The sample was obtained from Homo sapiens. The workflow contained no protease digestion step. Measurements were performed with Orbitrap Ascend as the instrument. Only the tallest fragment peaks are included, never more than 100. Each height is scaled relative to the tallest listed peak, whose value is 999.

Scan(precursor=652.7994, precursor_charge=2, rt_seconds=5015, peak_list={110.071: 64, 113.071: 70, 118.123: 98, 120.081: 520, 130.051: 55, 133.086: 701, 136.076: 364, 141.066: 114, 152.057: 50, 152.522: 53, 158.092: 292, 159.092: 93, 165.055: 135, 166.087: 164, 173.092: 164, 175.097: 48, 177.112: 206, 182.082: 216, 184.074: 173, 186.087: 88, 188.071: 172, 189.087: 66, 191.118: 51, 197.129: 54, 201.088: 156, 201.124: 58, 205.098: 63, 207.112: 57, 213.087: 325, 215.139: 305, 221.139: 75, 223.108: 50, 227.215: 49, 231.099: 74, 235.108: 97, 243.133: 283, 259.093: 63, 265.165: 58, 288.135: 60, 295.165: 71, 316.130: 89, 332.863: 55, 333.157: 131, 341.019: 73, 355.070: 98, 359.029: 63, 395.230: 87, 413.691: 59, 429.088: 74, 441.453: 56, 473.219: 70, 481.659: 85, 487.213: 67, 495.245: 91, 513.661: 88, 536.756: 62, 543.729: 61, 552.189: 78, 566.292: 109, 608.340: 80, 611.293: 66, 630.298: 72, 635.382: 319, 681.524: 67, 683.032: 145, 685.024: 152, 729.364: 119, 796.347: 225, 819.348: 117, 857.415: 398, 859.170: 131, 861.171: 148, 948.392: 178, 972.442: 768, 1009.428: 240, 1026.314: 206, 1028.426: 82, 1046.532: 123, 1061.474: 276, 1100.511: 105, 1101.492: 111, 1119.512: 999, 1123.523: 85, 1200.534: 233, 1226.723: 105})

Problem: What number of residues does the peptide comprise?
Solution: It contains 10 residues.

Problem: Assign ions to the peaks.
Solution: y1 +Y 182.082, y2 +L 295.165, y4 +RD 566.292, y5 +Y 729.364, y6 +Q 857.415, y7 +D 972.442, y8 +F 1119.512, b2 +NA 186.087, b3 +F 333.157, b9 1123.523, y8-H2O 1101.492, b3-NH3 316.130, a2 158.092, immonium F 120.081, immonium Y 136.076

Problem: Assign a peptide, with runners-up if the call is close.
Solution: NAFDQYRDLY, secure, 99%

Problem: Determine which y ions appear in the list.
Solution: y1, y2, y4, y5, y6, y7 and y8.